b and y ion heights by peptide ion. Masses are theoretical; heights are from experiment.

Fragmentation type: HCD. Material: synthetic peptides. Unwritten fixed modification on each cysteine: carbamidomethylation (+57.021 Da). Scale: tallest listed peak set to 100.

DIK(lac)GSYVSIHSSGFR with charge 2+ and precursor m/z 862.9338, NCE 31
175.119 [13] = y1
229.118 [16] = b2
322.187 [1] = y2
379.209 [10] = y3
429.234 [40] = b3
445.728 [4] = y8^2+
466.241 [13] = y4
486.256 [12] = b4
495.262 [4] = y9^2+
553.273 [34] = y5
573.288 [6] = b5
576.793 [6] = y10^2+
586.801 [1] = b10^2+
620.309 [5] = y11^2+
648.820 [12] = y12^2+
690.332 [64] = y6
736.351 [4] = b6
748.878 [35] = y13^2+
803.416 [18] = y7
805.420 [2] = y14^2+
835.420 [4] = b7
890.448 [85] = y8
922.452 [2] = b8
989.516 [47] = y9
1035.536 [1] = b9
1152.580 [29] = y10
1172.595 [2] = b10
1239.612 [27] = y11
1259.627 [1] = b11
1296.633 [100] = y12
1346.659 [1] = b12
1403.680 [1] = b13
1496.749 [13] = y13
1550.749 [1] = b14

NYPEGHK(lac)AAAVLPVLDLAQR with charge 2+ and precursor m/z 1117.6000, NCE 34
175.119 [57] = y1
278.114 [5] = b2
374.215 [7] = y3
375.166 [7] = b3
487.299 [63] = y4
602.326 [15] = y5
698.289 [15] = b6
715.410 [6] = y6
898.405 [16] = b7
911.531 [79] = y8
969.442 [14] = b8
979.047 [15] = y18^2+
1024.615 [51] = y9
1040.480 [11] = b9
1060.579 [9] = y19^2+
1111.517 [7] = b10
1123.683 [32] = y10
1194.720 [44] = y11
1210.585 [10] = b11
1265.758 [64] = y12
1323.669 [7] = b12
1336.795 [100] = y13
1536.911 [54] = y14

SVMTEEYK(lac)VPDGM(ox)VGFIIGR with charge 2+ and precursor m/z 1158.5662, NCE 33
175.119 [11] = y1
187.108 [9] = b2
232.140 [15] = y2
318.148 [4] = b3
345.224 [12] = y3
419.196 [5] = b4
458.309 [8] = y4
548.238 [3] = b5
605.377 [2] = y5
662.398 [10] = y6
677.281 [6] = b6
761.467 [5] = y7
840.344 [5] = b7
965.524 [18] = y9
1040.460 [5] = b8
1177.603 [100] = y11
1276.672 [23] = y12
1476.788 [11] = y13
1639.851 [5] = y14